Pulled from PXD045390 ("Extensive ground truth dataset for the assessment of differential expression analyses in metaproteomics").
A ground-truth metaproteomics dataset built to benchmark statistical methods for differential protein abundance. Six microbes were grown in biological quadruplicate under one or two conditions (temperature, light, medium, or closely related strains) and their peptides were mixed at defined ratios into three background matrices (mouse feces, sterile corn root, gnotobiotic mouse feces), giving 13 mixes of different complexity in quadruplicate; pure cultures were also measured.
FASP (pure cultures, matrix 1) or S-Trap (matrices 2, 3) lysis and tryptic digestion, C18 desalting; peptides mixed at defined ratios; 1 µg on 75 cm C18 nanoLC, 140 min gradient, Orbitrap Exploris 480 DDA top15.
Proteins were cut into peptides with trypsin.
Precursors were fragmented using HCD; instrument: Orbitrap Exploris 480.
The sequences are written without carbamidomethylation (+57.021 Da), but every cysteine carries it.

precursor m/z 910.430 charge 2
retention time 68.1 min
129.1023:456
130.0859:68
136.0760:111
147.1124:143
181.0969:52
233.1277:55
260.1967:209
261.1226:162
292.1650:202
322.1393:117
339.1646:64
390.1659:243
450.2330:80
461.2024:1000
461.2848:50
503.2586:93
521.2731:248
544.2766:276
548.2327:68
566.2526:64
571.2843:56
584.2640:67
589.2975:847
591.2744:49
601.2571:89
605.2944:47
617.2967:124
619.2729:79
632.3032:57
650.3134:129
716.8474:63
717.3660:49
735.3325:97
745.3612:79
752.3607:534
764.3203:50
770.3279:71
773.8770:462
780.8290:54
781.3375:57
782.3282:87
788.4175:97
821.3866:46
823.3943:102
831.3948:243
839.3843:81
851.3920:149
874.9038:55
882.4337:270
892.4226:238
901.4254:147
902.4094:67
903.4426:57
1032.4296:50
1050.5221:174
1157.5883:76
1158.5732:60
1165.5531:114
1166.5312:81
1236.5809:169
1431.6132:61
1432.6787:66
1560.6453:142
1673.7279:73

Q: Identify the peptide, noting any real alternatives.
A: ASN(deam)GGPVADFDRNEELK [99%]

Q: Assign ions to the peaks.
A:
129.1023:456 [y1-H2O]
130.0859:68 [y1-NH3]
136.0760:111 [unassigned]
147.1124:143 [y1]
181.0969:52 [unassigned]
233.1277:55 [unassigned]
260.1967:209 [y2]
261.1226:162 [unassigned]
292.1650:202 [unassigned]
322.1393:117 [unassigned]
339.1646:64 [unassigned]
390.1659:243 [unassigned]
450.2330:80 [unassigned]
461.2024:1000 [unassigned]
461.2848:50 [unassigned]
503.2586:93 [unassigned]
521.2731:248 [unassigned]
544.2766:276 [unassigned]
548.2327:68 [unassigned]
566.2526:64 [b7-H2O]
571.2843:56 [unassigned]
584.2640:67 [b7]
589.2975:847 [unassigned]
591.2744:49 [unassigned]
601.2571:89 [unassigned]
605.2944:47 [unassigned]
617.2967:124 [unassigned]
619.2729:79 [unassigned]
632.3032:57 [unassigned]
650.3134:129 [unassigned]
716.8474:63 [y12^2]
717.3660:49 [unassigned]
735.3325:97 [unassigned]
745.3612:79 [y13^2]
752.3607:534 [unassigned]
764.3203:50 [unassigned]
770.3279:71 [b9]
773.8770:462 [y14^2]
780.8290:54 [b15^2]
781.3375:57 [b15^2+i]
782.3282:87 [unassigned]
788.4175:97 [y6]
821.3866:46 [unassigned]
823.3943:102 [unassigned]
831.3948:243 [y15^2]
839.3843:81 [unassigned]
851.3920:149 [unassigned]
874.9038:55 [y16^2]
882.4337:270 [unassigned]
892.4226:238 [unassigned]
901.4254:147 [prec-H2O^2]
902.4094:67 [unassigned]
903.4426:57 [y7]
1032.4296:50 [b11]
1050.5221:174 [y8]
1157.5883:76 [unassigned]
1158.5732:60 [unassigned]
1165.5531:114 [y9]
1166.5312:81 [unassigned]
1236.5809:169 [y10]
1431.6132:61 [b14]
1432.6787:66 [y12]
1560.6453:142 [b15]
1673.7279:73 [b16]